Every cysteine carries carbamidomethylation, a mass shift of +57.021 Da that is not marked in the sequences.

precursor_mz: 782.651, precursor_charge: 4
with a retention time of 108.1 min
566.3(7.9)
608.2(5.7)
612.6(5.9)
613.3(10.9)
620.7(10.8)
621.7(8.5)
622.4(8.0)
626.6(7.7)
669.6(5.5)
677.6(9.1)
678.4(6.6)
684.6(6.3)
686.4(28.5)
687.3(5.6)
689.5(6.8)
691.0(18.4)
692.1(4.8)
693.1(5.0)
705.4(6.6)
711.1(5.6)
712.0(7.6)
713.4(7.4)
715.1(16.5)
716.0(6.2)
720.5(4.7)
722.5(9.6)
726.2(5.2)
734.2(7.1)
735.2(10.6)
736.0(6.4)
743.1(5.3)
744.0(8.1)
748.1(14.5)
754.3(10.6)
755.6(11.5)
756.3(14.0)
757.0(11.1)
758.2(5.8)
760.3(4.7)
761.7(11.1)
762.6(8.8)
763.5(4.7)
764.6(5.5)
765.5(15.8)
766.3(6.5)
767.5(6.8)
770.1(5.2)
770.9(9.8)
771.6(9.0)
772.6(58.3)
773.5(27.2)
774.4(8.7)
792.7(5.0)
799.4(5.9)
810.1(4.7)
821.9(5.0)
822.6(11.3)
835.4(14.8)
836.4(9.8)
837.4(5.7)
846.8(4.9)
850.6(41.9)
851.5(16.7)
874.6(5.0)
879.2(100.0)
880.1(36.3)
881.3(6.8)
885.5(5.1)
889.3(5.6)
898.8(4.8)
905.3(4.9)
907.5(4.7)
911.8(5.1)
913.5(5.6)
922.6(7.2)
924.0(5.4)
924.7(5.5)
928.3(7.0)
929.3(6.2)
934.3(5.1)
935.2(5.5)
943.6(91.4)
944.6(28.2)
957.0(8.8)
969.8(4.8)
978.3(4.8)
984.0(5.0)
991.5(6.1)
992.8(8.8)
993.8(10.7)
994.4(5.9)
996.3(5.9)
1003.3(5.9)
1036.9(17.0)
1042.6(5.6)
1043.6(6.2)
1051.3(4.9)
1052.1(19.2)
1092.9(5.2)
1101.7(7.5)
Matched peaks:
b12++	686.4
y12++	691.0
b13++	715.1
y13++	772.6
y15++	850.6
y16++	879.2
y17++	943.6
Interpretation: KPTVQEEIMSVEGGVYENEPVREPGVVR (90%)
Molecular formula: C135H219N37O46S
Explained intensity: 32%
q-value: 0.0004
Neutral mass: 3126.575 Da

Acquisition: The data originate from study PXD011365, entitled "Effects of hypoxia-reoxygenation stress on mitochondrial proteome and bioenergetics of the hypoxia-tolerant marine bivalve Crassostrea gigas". The sample under study is from Magallana gigas. The sample: material: gill mitochondria; extract: phosphoprotein-enriched mitochondrial proteins. Digestion of the proteins employed trypsin. Note that fragmentation was by CID. The fragment scans are low resolution (about ±0.5 m/z).